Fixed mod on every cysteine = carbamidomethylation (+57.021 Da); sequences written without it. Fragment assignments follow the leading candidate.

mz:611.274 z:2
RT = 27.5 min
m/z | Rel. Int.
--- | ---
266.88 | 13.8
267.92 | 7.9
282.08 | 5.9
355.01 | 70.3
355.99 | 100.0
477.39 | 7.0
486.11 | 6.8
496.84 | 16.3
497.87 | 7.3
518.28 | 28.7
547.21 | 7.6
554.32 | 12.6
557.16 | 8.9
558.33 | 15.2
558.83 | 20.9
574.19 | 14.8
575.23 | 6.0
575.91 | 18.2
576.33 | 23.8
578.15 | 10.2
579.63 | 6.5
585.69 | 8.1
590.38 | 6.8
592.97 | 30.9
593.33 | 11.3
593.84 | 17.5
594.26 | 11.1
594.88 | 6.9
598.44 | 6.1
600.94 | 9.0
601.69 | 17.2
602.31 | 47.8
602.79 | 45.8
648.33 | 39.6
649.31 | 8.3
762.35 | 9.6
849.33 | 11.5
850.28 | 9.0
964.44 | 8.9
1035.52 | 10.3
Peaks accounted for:
355.01	b4-H2O
518.28	y9^2
557.16	b6-NH3
574.19	b6
575.23	b6 iso1
602.31	parent-H2O^2
648.33	y5
649.31	y5 iso1
762.35	y6
849.33	y7
964.44	y8
1035.52	y9
Sequence: GEADSNPEFQK
Reliability: high
Monoisotopic mass: 1220.5309 Da | Intensity explained: 37% | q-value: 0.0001 | Residues whose order the peaks leave open: G1-E2, P7-K11

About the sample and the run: The origin of the sample is Arabidopsis thaliana. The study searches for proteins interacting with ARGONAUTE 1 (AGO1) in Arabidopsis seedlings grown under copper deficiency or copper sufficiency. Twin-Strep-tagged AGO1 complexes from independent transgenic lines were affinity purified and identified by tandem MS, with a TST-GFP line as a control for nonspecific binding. Recorded for this sample: strain: Col-0; material: seedlings; time: 12 days growth; extract: Strep-Tactin affinity purification of TST-AGO1 complexes. The peptides come from proteins digested with trypsin. MS instrument: Orbitrap Fusion | fragmentation: CID. The fragment scans are low resolution (about ±0.5 m/z).